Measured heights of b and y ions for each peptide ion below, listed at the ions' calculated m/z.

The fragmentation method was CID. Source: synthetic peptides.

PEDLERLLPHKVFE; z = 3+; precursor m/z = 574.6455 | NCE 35
227.103   11 "b2",
295.129   19 "y2",
330.179   2 "y5(2+)",
342.130   10 "b3",
370.682   19 "b6(2+)",
378.706   19 "y6(2+)",
394.197   2 "y3",
427.224   39 "b7(2+)",
435.248   3 "y7(2+)",
455.214   4 "b4",
483.766   37 "b8(2+)",
522.292   10 "y4",
532.293   11 "b9(2+)",
584.256   2 "b5",
600.822   6 "b10(2+)",
634.362   4 "y10(2+)",
659.351   6 "y5",
664.870   33 "b11(2+)",
690.904   19 "y11(2+)",
714.404   52 "b12(2+)",
740.357   21 "b6",
748.417   100 "y12(2+)",
756.404   83 "y6",
787.938   28 "b13(2+)",
812.938   56 "y13(2+)",
853.441   16 "b7",
869.488   7 "y7",
966.525   27 "b8",
1200.637   2 "b10"

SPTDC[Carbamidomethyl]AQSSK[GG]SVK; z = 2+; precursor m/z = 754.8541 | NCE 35
246.181   1 "y2",
286.140   5 "b3",
333.213   24 "y3",
401.167   22 "b4",
474.759   4 "y8(2+)",
554.774   21 "y9(2+)",
561.197   14 "b5",
575.351   21 "y4",
588.751   3 "b10(2+)",
612.288   19 "y10(2+)",
632.234   12 "b6",
662.383   100 "y5",
681.801   7 "b12(2+)",
711.338   52 "y12(2+)",
749.415   26 "y6",
760.293   7 "b7",
847.325   10 "b8",
877.474   59 "y7",
934.357   3 "b9",
948.511   52 "y8",
1108.542   65 "y9",
1176.495   32 "b10",
1223.568   30 "y10",
1263.527   5 "b11",
1324.616   19 "y11",
1362.595   18 "b12"

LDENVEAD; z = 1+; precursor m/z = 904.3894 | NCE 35
334.124   1 "y3",
358.161   3 "b3",
472.204   13 "b4",
547.236   3 "y5",
571.272   77 "b5",
676.278   5 "y6",
700.315   76 "b6",
771.352   100 "b7",
791.305   5 "y7"

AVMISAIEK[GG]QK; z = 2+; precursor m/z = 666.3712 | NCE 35
275.171   4 "y2",
302.153   26 "b3",
415.237   14 "b4",
415.740   2 "y6(2+)",
459.256   5 "y7(2+)",
502.269   11 "b5",
515.798   19 "y8(2+)",
517.309   37 "y3",
573.307   29 "b6",
581.318   63 "y9(2+)",
593.318   2 "b10(2+)",
630.853   5 "y10(2+)",
646.352   60 "y4",
686.391   16 "b7",
759.436   49 "y5",
815.433   16 "b8",
830.473   40 "y6",
917.505   100 "y7",
1030.589   23 "y8",
1057.571   9 "b9",
1161.630   8 "y9",
1185.630   15 "b10"

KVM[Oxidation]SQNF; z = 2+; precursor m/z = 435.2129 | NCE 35
166.086   41 "y1",
228.171   5 "b2",
280.129   36 "y2",
352.673   18 "b6(2+)",
375.206   82 "b3",
408.188   5 "y3",
462.238   5 "b4",
495.220   75 "y4",
590.297   41 "b5",
642.255   11 "y5",
704.340   100 "b6"